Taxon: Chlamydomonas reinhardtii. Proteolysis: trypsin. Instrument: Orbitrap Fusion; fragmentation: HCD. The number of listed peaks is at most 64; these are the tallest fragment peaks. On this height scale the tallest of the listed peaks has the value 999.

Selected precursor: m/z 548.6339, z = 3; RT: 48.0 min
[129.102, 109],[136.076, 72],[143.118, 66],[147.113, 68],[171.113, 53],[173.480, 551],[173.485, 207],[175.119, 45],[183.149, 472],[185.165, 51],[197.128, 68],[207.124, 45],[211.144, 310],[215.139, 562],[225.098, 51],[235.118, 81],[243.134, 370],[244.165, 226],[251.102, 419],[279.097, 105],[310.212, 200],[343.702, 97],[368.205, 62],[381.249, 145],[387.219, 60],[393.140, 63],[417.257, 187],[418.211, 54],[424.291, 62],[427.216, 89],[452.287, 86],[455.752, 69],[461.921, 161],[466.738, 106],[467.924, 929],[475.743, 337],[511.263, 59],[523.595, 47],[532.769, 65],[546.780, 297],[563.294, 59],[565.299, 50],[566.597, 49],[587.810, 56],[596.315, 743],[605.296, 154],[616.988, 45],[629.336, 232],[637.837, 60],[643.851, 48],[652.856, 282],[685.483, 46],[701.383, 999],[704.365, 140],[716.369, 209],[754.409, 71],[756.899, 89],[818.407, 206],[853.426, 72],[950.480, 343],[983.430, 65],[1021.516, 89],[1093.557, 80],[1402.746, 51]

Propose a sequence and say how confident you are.
LEPLVAAPHSPDNRK
Est. probability: 0.99
Could also be: none

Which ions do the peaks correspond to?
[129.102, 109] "y1-H2O",[136.076, 72] "?",[143.118, 66] "int VA-CO",[147.113, 68] "y1",[171.113, 53] "int VA",[173.480, 551] "?",[173.485, 207] "?",[175.119, 45] "?",[183.149, 472] "int PL-CO",[185.165, 51] "?",[197.128, 68] "?",[207.124, 45] "int PH-CO",[211.144, 310] "int PL",[215.139, 562] "a2",[225.098, 51] "int HS",[235.118, 81] "int PH",[243.134, 370] "b2",[244.165, 226] "?",[251.102, 419] "?",[279.097, 105] "?",[310.212, 200] "int PLV",[343.702, 97] "?",[368.205, 62] "?",[381.249, 145] "int PLVA",[387.219, 60] "?",[393.140, 63] "?",[417.257, 187] "y3",[418.211, 54] "y7-H2O^2",[424.291, 62] "?",[427.216, 89] "y7^2",[452.287, 86] "int PLVAA",[455.752, 69] "?",[461.921, 161] "?",[466.738, 106] "y8-H2O^2",[467.924, 929] "y13^3",[475.743, 337] "y8^2",[511.263, 59] "y9^2",[523.595, 47] "?",[532.769, 65] "?",[546.780, 297] "y10^2",[563.294, 59] "?",[565.299, 50] "?",[566.597, 49] "?",[587.810, 56] "?",[596.315, 743] "y11^2",[605.296, 154] "?",[616.988, 45] "?",[629.336, 232] "y5",[637.837, 60] "?",[643.851, 48] "y12-H2O^2",[652.856, 282] "y12^2",[685.483, 46] "?",[701.383, 999] "y13^2",[704.365, 140] "?",[716.369, 209] "y6",[754.409, 71] "?",[756.899, 89] "y14-H2O^2",[818.407, 206] "?",[853.426, 72] "y7",[950.480, 343] "y8",[983.430, 65] "?",[1021.516, 89] "y9",[1093.557, 80] "?",[1402.746, 51] "?"
Likely co-fragmented peptide: DYNVDM(ox)VPK/2 at m/z 548.75, with y2 244.165, b2 279.097, b3 393.140, y5 605.296, y6 704.365, y7 818.407